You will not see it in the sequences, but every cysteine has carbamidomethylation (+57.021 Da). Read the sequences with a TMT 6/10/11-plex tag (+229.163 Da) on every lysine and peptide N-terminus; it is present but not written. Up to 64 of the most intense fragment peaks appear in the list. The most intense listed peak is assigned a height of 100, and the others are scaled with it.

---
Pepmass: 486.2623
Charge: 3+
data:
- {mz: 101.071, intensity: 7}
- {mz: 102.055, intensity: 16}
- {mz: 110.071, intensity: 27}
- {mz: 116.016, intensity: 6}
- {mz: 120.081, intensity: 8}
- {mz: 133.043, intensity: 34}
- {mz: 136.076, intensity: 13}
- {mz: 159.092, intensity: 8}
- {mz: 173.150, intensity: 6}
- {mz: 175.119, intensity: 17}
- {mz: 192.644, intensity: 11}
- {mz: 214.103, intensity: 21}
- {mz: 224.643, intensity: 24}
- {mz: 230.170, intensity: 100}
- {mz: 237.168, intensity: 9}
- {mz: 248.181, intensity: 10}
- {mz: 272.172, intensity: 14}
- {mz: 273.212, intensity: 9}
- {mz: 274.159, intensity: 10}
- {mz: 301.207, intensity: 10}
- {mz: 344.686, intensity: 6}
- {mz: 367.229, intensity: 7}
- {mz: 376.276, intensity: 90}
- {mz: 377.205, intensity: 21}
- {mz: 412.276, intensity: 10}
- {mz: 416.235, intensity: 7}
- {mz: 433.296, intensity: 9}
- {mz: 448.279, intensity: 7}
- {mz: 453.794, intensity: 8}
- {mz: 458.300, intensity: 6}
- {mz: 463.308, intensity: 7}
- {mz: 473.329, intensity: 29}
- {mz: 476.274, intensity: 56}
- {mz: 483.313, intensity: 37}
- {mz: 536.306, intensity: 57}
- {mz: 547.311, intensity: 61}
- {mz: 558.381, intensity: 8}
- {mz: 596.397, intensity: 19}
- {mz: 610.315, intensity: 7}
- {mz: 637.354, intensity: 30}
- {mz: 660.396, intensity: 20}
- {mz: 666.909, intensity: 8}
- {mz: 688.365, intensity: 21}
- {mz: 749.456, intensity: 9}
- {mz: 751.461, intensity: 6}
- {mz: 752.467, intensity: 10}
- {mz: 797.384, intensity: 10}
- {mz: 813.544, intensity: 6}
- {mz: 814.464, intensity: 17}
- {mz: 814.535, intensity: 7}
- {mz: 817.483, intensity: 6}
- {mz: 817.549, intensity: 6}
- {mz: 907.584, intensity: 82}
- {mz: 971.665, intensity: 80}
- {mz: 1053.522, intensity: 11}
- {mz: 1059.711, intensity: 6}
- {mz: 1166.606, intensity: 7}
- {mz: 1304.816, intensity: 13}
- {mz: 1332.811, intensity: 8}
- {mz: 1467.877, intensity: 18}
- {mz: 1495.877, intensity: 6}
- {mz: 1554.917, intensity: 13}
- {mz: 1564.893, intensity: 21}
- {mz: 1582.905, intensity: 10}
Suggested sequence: M(+15.99)VALCTCK
Confidence in the match: 99%
Other candidates: none
PTMs: oxidation on M1
Chemical formula: C55[13C]8H111N13[15N]2O17S3
Precursor mass error: -0.2 ppm
Cleavages seen: 7 of 7
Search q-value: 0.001
Protein match: CDGSH iron-sulfur domain-containing protein 3, mitochondrial (CISD3, P0C7P0)
Location: 94-101
Measured neutral mass: 1455.765 Da
Fragment annotation: 230.17 whole tag | 376.28 y1 | 547.31 b3 | 536.31 y2 | 476.27 b2 | 483.31 b3-CH4SO | 133.04 imm(C(cam)) | 637.35 y3 | 377.21 b1 | 660.40 b4 | 596.40 b4-CH4SO | 412.28 b2-CH4SO | 797.38 y4 | 448.28 a2

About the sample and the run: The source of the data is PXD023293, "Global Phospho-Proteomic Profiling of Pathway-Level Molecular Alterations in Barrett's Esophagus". The biological source of the sample is Homo sapiens. Conditions of this sample: material: esophageal biopsy; multiplexed: Barrett's esophagus, paired adjacent normal and non-Barrett's control biopsies. The peptides result from digestion with trypsin. The experiment used Q Exactive HF-X as its mass spectrometer. Where isotope peaks gave a fragment's charge, it was converted to its singly charged m/z.